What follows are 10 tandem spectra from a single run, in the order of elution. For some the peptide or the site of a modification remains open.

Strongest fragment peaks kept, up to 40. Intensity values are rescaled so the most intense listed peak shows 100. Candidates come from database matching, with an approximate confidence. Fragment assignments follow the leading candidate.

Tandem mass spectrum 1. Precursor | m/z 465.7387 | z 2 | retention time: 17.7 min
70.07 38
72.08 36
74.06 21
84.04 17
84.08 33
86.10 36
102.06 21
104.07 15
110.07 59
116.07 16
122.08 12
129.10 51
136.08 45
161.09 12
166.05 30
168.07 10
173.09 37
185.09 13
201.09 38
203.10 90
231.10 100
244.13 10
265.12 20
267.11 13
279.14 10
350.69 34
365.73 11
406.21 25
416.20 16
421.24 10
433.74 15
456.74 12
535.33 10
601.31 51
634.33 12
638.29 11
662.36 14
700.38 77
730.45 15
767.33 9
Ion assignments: 72.08: V immonium, 74.06: a1, 84.04: E-H2O immonium, 84.08: K-NH3 immonium, 86.10: L/I immonium, 102.06: E immonium, 110.07: H immonium, 166.05: y1, 203.10: a2, 231.10: b2, 279.14: y2, 350.69: y6++, 406.21: y7-H2O++, 416.20: y3, 433.74: p-CH4SO++, 601.31: y5, 634.33: b6-H2O, 700.38: y6
Best hit: TEVGKHIM[Oxidation] - 99%
Calculated mass: 929.4641 Da | Precursor error: -1.3 ppm | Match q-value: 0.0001 | Neutral mass: 929.463 Da

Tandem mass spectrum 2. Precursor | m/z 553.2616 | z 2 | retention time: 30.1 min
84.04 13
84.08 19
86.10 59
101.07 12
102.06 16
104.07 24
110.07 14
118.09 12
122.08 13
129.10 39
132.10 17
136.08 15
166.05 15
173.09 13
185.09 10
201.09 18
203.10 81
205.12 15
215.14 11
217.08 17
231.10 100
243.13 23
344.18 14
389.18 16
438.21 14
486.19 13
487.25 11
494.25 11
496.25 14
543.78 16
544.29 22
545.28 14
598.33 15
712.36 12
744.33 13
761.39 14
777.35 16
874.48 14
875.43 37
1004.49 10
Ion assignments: 84.04: E-H2O immonium, 84.08: K-NH3 immonium, 86.10: L/I immonium, 102.06: E immonium, 110.07: H immonium, 132.10: y1, 136.08: Y immonium, 203.10: a2, 231.10: b2, 243.13: y2-H2O, 438.21: y7++, 712.36: y6, 875.43: y7
Best hit: TEYGKHEEL - 99%
Calculated mass: 1104.5088 Da | Precursor error: -0.1 ppm | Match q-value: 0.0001 | Neutral mass: 1104.509 Da

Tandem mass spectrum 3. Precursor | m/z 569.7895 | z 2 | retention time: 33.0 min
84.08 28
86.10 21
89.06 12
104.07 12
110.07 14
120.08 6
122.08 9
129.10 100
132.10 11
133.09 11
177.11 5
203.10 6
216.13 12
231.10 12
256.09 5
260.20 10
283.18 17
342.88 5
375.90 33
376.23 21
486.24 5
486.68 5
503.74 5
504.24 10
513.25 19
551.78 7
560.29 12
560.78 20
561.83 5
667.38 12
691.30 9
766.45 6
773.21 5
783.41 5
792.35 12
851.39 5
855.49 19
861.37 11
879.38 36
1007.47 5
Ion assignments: 84.08: K-NH3 immonium, 86.10: L/I immonium, 120.08: F immonium, 132.10: y1, 260.20: y2, 504.24: b8++, 560.29: y5-NH3, 560.78: p-H2O++, 691.30: b5, 792.35: b6, 851.39: a7, 861.37: b7-H2O, 879.38: b7, 1007.47: b8
Best hit: FEREETSKL - 98%
Calculated mass: 1137.5666 Da | Precursor error: -1.9 ppm | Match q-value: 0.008 | Neutral mass: 1137.564 Da

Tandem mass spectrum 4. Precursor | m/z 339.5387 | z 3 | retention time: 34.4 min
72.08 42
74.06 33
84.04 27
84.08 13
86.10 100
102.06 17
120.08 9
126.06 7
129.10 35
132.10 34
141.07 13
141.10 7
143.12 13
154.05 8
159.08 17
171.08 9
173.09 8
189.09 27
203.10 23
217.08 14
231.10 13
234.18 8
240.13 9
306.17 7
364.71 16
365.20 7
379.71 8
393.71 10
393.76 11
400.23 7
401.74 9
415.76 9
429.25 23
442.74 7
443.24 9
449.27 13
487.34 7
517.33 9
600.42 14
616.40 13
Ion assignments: 72.08: V immonium, 74.06: a1, 84.04: E-H2O immonium, 84.08: K-NH3 immonium, 86.10: L/I immonium, 102.06: E immonium, 132.10: y1, 203.10: a2, 231.10: b2, 393.76: y7++, 449.27: y8-H2O++, 517.33: y4, 616.40: y5
Best hit: TEAVVKEKL - 99%
Calculated mass: 1015.5914 Da | Precursor error: +2.9 ppm | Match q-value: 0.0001 | Neutral mass: 1015.594 Da

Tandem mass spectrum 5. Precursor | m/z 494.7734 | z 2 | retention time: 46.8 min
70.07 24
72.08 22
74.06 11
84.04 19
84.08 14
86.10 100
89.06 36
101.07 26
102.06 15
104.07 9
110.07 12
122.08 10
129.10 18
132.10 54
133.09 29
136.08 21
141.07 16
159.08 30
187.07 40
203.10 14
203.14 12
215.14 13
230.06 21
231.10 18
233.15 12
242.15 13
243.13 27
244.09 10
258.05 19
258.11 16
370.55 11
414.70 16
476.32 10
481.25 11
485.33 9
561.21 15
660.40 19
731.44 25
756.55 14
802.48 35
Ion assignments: 74.06: T immonium, 84.04: E-H2O immonium, 86.10: L/I immonium, 102.06: E immonium, 132.10: y1, 159.08: a2, 187.07: b2, 203.10: int TT, 215.14: y2-H2O, 233.15: y2, 258.11: b3, 660.40: y6, 731.44: y7, 802.48: y8
Best hit: GEAALRGTTL - 99%
Calculated mass: 987.5349 Da | Precursor error: -2.7 ppm | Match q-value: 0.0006 | Neutral mass: 987.532 Da

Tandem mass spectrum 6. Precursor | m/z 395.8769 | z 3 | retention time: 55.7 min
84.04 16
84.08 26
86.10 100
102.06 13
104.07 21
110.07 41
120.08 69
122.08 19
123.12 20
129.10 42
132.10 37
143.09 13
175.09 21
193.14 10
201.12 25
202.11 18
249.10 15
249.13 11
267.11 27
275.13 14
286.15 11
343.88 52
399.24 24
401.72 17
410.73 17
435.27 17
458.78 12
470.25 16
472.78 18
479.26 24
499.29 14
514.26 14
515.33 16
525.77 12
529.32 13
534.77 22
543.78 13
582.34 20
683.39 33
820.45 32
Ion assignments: 84.04: E-H2O immonium, 86.10: L/I immonium, 102.06: E immonium, 110.07: H immonium, 120.08: F immonium, 132.10: y1, 201.12: a2, 249.10: int EH-H2O, 249.13: int TF, 267.11: int EH, 401.72: y6-H2O++, 410.73: y6++, 435.27: y3, 470.25: y7-H2O++, 479.26: y7++, 534.77: y8-H2O++, 543.78: y8++, 582.34: y4, 683.39: y5, 820.45: y6
Best hit: VEHHTFFRL - 99%
Calculated mass: 1184.6091 Da | Precursor error: -0.2 ppm | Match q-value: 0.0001 | Neutral mass: 1184.609 Da

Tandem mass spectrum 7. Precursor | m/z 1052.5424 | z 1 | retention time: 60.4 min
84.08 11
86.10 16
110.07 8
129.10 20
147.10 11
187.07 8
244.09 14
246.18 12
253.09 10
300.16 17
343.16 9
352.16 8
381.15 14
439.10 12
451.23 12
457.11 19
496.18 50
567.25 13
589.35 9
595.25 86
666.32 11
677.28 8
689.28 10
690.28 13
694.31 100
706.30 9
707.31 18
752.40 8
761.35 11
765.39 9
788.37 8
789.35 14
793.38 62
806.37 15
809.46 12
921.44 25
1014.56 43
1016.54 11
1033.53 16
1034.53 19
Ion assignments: 86.10: L/I immonium, 110.07: H immonium, 244.09: b2, 253.09: int HD, 352.16: int HDV, 381.15: b3, 451.23: int HDVV, 496.18: b4, 567.25: a5, 595.25: b5, 666.32: a6, 677.28: b6-NH3, 694.31: b6, 765.39: a7, 793.38: b7, 809.46: y7, 921.44: b8, 1034.53: p-H2O
Best hit: NEHDVVVQL - 99%
Calculated mass: 1051.5298 Da | Precursor error: +5.0 ppm | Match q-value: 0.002 | Neutral mass: 1051.535 Da

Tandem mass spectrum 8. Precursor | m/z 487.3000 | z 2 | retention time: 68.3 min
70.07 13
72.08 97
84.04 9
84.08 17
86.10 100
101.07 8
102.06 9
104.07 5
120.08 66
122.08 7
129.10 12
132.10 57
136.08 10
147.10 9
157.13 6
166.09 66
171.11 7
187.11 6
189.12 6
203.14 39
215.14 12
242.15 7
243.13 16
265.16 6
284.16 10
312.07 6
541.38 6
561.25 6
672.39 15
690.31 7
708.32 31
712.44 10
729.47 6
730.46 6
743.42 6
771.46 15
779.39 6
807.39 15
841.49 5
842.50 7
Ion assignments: 72.08: V immonium, 84.04: E-H2O immonium, 84.08: K-NH3 immonium, 86.10: L/I immonium, 102.06: E immonium, 132.10: y1, 171.11: int VA, 203.14: y2, 672.39: b6, 771.46: b7, 842.50: b8
Best hit: TEKTVLVAL - 80% / something unlisted - 20%
Neutral mass: 972.585 Da

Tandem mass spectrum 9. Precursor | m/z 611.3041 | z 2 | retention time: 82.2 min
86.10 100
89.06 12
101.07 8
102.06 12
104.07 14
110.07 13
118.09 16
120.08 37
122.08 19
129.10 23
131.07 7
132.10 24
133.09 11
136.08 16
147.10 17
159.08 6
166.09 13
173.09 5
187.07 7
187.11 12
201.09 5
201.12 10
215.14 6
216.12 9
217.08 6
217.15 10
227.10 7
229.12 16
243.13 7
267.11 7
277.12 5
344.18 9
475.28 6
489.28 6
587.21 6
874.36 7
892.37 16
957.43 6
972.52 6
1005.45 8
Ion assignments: 86.10: L/I immonium, 101.07: Q immonium, 102.06: E immonium, 118.09: y1, 120.08: F immonium, 201.12: a2, 217.15: y2, 229.12: b2, 277.12: int EF, 874.36: b8-H2O, 892.37: b8, 1005.45: b9
Best hit: VEFEDGSQLVV - 90%
Calculated mass: 1220.5925 Da | Precursor error: +1.0 ppm | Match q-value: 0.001 | Neutral mass: 1220.594 Da

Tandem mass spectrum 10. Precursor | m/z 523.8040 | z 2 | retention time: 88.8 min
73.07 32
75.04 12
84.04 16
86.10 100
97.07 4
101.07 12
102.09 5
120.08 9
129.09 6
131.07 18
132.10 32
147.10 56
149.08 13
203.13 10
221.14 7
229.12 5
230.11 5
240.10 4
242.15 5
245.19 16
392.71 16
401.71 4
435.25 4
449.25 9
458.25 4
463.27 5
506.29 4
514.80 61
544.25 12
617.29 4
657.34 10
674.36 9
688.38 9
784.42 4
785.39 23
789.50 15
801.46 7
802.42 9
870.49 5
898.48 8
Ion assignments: 84.04: E-H2O immonium, 86.10: L/I immonium, 101.07: a1, 120.08: F immonium, 132.10: y1, 230.11: a2, 240.10: b2-H2O, 242.15: int IQ, 245.19: y2, 392.71: b6-H2O++, 401.71: b6++, 449.25: b7-H2O++, 458.25: b7++, 514.80: p-H2O++, 544.25: b4-NH3, 657.34: b5-NH3, 674.36: b5, 784.42: b6-H2O, 785.39: b6-NH3, 789.50: y6, 802.42: b6, 898.48: b7-NH3
Best hit: QEFRIQLL - 99%
Calculated mass: 1045.5920 Da | Precursor error: +1.4 ppm | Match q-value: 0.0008 | Neutral mass: 1045.593 Da

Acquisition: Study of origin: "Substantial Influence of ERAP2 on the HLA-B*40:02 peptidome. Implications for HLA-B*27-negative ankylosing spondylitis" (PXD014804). Species sampled: Homo sapiens. Experimental condition: strain: HMy2.C1R transfected with HLA-B*40:02; material: B lymphoblastoid cells; extract: HLA class I-bound peptides (W6/32 immunoaffinity, acid elution). The spectra come from peptides that were not subjected to protease digestion. Mass spectrometer Q Exactive, fragmentation HCD.